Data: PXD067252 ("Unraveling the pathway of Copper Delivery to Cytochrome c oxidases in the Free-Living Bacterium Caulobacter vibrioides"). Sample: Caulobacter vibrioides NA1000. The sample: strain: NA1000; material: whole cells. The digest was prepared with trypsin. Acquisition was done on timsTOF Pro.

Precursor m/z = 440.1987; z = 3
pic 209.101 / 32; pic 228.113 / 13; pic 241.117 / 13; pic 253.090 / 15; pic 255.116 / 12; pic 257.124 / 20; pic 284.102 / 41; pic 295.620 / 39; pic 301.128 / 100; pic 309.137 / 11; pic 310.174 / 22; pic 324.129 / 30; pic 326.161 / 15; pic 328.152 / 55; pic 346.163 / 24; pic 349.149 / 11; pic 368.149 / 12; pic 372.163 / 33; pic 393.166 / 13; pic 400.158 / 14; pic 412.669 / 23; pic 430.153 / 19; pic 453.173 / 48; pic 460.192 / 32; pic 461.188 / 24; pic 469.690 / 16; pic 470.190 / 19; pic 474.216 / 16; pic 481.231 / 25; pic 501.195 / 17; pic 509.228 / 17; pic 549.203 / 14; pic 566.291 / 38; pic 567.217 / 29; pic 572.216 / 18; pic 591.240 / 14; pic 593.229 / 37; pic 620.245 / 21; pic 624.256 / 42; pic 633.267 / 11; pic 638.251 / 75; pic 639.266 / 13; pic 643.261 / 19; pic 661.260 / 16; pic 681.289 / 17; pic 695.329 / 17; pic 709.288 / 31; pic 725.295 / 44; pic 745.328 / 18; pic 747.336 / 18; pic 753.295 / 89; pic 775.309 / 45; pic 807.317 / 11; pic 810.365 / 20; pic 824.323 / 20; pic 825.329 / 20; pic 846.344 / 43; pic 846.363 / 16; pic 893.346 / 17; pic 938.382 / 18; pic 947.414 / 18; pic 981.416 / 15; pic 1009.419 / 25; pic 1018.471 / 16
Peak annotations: y2 = 310.174, y5 = 566.291, y6 = 695.329, y7 = 810.365, y8 = 947.414, y8^2 = 474.216, y9 = 1018.471, b2 = 301.128, b3 = 372.163, b4 = 509.228, b4^2 = 255.116, b5 = 624.256, b6 = 753.295, b7 = 824.323, b7^2 = 412.669, b8 = 938.382, b8^2 = 469.690, b9 = 1009.419, b6-H2O^2 = 368.149, a4 = 481.231, a6 = 725.295, a9 = 981.416, internal-ANA = 257.124, internal-AHD = 324.129, internal-HAH = 346.163, internal-NAY = 349.149, internal-DEAN = 430.153, internal-AHDE = 453.173, internal-HAHD = 461.188, b7 isotope = 825.329
Assignment: YHAHDEANAYK
Reliability: almost certain, 99%
Mods: none
Theoretical neutral mass: 1317.5738 Da
Matched intensity: 51%
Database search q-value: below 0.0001
Protein: Small ribosomal subunit protein uS17 (rpsQ, B8H4E3)
Position in protein: 42-52
Protein's organism: Caulobacter vibrioides
Observed mass: 1317.574 Da
Residues the ladder does not order: Y1-H2, Y10-K11